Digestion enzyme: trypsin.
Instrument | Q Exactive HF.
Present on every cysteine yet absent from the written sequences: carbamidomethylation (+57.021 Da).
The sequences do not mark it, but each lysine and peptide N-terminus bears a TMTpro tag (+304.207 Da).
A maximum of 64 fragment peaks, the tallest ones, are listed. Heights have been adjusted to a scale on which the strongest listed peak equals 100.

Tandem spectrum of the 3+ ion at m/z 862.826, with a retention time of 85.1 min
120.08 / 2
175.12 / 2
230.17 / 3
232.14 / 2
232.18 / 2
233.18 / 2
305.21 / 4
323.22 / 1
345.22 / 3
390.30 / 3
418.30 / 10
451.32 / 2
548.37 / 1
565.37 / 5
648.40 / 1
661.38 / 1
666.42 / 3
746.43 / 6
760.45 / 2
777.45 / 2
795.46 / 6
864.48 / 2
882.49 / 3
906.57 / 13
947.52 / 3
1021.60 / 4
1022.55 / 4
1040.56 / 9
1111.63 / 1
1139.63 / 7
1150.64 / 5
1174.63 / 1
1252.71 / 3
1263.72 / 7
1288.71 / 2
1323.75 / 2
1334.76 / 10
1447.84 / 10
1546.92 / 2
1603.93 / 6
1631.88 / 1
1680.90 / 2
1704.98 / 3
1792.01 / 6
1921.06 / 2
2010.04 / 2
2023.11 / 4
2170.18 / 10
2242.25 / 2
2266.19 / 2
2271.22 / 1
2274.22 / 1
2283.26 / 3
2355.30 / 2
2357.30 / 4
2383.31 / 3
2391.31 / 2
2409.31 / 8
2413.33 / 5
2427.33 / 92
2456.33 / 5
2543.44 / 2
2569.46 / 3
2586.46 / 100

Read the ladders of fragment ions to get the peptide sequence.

Precursor record: m/z 862.826 | charge 3+ | neutral mass 2585.456 Da.

y ions, from the C-terminus, starting at water plus a proton (19.018):
y1 175.12: +156.10 = R
y2 232.14: +57.02 = G
y3 345.22: +113.08 = L/I
y5 906.57: +561.35 = a gap, perhaps E + K(+304.21)
y6 1021.60: +115.03 = D
y7 1150.64: +129.04 = E
y8 1263.72: +113.08 = L/I
y9 1334.76: +71.04 = A
y10 1447.84: +113.08 = L/I
y11 1546.92: +99.08 = V
y12 1603.93: +57.01 = G
y13 1704.98: +101.05 = T
y14 1792.01: +87.03 = S
y15 1921.06: +129.05 = E
From the end of the y ladder to the whole peptide (MH+): 665.40 = a gap, left open

b ions: N-terminus first, starting mass one proton (1.007):
b1 418.30: +417.29 = L/I with the terminal +304.21
b2 565.37: +147.07 = F
b3 666.42: +101.05 = T
b4 795.46: +129.04 = E
b5 882.49: +87.03 = S
b7 1040.56: +158.07 = a gap, perhaps A + S, or G + T
b8 1139.63: +99.07 = V
b9 1252.71: +113.08 = L/I
b10 1323.75: +71.04 = A
b 1680.90: +357.15 = a gap, left open
b 2242.25: +561.35 = a gap, perhaps E + K(+304.21)
Beyond the last b ion, up to the whole peptide (MH+, less water): 326.20 = a gap, left open

Together the steps give LFTESTGVLALED[561.35]LGR, with each open stretch written as its mass. Each L may be isoleucine.

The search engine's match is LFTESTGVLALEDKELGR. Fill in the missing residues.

- K[TMTpro]E: calculated 561.345, observed 561.35
The peptide's calculated mass is 2585.456 Da.

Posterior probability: 0.99
What each peak is: 175.12 y1 | 232.14 y2 | 345.22 y3 | 906.57 y5 | 1021.60 y6 | 1150.64 y7 | 1263.72 y8 | 1334.76 y9 | 1447.84 y10 | 1546.92 y11 | 1603.93 y12 | 1704.98 y13 | 1792.01 y14 | 1921.06 y15 | 418.30 b1 | 565.37 b2 | 666.42 b3 | 795.46 b4 | 882.49 b5 | 1040.56 b7 | 1139.63 b8 | 1252.71 b9 | 1323.75 b10 | 1680.90 b13 | 2242.25 b15 | 648.40 b3-18 | 777.45 b4-18 | 864.48 b5-18 | 1022.55 b7-18 | 390.30 a1 | 1111.63 a8 | 2586.46 prec | 120.08 immonium F | 305.21 cleaved tag